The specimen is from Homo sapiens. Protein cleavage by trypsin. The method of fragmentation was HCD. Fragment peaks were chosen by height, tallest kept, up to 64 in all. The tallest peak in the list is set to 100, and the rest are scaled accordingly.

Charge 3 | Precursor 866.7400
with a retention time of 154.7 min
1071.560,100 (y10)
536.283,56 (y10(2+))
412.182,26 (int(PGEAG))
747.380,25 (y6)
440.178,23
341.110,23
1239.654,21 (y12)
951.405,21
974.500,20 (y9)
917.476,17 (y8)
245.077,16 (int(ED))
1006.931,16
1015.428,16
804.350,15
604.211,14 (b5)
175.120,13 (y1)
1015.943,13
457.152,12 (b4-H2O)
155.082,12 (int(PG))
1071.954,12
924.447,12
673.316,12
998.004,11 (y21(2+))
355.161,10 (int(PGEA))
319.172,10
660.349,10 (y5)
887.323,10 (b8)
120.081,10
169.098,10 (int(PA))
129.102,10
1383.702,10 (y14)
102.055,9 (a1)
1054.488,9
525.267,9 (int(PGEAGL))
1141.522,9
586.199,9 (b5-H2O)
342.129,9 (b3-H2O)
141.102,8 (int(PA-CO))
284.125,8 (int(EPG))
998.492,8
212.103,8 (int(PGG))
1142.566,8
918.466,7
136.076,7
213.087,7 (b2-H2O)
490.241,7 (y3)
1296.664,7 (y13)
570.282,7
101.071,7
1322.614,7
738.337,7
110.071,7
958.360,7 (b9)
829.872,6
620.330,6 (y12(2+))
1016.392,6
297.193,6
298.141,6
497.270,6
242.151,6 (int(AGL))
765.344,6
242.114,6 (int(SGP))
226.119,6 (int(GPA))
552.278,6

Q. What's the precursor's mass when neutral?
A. The neutral mass is 2597.198 Da, from (m/z − 1.00728) × 3.

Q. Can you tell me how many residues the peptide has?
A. 26 residues in total.

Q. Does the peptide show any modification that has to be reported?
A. No, none to report.

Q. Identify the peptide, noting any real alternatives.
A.
#1 ETEDEPGEAGLSSGPAPGGLSGLWER	almost certain, 99%

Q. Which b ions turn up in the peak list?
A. b5, b8 and b9.

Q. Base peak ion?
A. For m/z 1071.560, the assignment is y10: the last 10 residues (PGGLSGLWER), charge 1+.

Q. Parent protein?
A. Zinc finger HIT domain-containing protein 2 (ZNHIT2, Q9UHR6), residues 76 to 101.